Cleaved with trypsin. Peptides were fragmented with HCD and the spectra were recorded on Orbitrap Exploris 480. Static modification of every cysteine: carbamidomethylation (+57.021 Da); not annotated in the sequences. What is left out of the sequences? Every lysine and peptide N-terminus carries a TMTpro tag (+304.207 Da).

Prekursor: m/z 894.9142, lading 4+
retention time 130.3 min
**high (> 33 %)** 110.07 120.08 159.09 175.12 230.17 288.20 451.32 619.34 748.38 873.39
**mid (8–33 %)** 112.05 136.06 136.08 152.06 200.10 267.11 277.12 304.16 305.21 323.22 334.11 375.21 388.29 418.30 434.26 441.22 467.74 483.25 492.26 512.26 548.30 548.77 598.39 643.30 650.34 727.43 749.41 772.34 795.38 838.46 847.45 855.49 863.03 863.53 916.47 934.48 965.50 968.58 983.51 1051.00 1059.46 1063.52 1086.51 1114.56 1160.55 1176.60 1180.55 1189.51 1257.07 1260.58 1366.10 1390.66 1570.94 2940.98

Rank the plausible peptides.
ENAEVSMDVSLAYRDDAFAEWTEMAHER, 0.99

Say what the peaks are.
| m/z | ion |
|---|---|
| 110.07 | Imm-H |
| 120.08 | Imm-F |
| 136.08 | Imm-Y |
| 159.09 | Imm-W |
| 175.12 | y1 |
| 267.11 | internal HE |
| 304.16 | y2 |
| 305.21 | whole tag |
| 334.11 | internal SMD |
| 434.26 | b1 |
| 441.22 | y3 |
| 512.26 | y4 |
| 548.30 | b2 |
| 619.34 | b3 |
| 643.30 | y5 |
| 748.38 | b4 |
| 772.34 | y6 |
| 847.45 | b5 |
| 873.39 | y7 |
| 916.47 | b6-H2O |
| 934.48 | b6 |
| 1059.46 | y8 |
| 1180.55 | b8 |
Probable second peptide in the scan: GSSNVFSMFEQAQIQEFK, 3+, precursor 895.80. Ions: y1 451.32, y2 598.39, b4 650.34, y3 727.43, b5 749.41, y4 855.49, y5 968.58, b7 983.51, b8 1114.56, b10 1390.66